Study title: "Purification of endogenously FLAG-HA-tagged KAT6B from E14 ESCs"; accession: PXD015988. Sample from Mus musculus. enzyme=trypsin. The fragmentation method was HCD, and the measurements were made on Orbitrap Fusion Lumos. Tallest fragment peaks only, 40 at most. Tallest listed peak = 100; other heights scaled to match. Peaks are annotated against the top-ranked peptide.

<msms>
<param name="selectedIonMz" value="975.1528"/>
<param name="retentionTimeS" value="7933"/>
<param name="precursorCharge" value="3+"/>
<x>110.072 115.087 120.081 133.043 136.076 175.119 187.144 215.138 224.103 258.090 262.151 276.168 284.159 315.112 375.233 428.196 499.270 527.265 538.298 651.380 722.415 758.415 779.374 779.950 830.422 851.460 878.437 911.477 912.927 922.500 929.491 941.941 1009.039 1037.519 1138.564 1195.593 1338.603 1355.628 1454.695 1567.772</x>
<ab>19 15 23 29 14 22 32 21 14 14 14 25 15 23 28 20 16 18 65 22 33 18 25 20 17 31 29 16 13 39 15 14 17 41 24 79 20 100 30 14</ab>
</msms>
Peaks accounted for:
* 133.043 = Imm-C(cam)
* 136.076 = Imm-Y
* 175.119 = y1
* 187.144 = a2
* 215.138 = b2
* 258.090 = int PC[+57.0215]
* 276.168 = y2
* 284.159 = b3-H2O
* 315.112 = int GPC[+57.0215]
* 375.233 = y3
* 428.196 = int LGPC[+57.0215]
* 538.298 = y4
* 651.380 = y5
* 722.415 = y6
* 830.422 = b8
* 851.460 = y7
* 911.477 = b9-H2O
* 912.927 = y16 2+
* 922.500 = y8
* 929.491 = b9
* 1037.519 = y9
* 1138.564 = y10
* 1195.593 = y11
* 1338.603 = y12-NH3
* 1355.628 = y12
* 1454.695 = y13
* 1567.772 = y14
Match: TLSVNSLDVLGPC[+57.0215]LVC[+57.0215]GTDAEAIYVTR
Certainty: firm
Modified residues: carbamidomethylation on C13 and carbamidomethylation on C16; Chemical formula: C125H207N33O43S2; Monoisotopic mass: 2922.4467 Da; Matched intensity: 77%; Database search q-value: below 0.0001; Organism: Mus musculus; Residues whose order the peaks leave open: T1-L2, S3-D8, L10-G11, P12-C13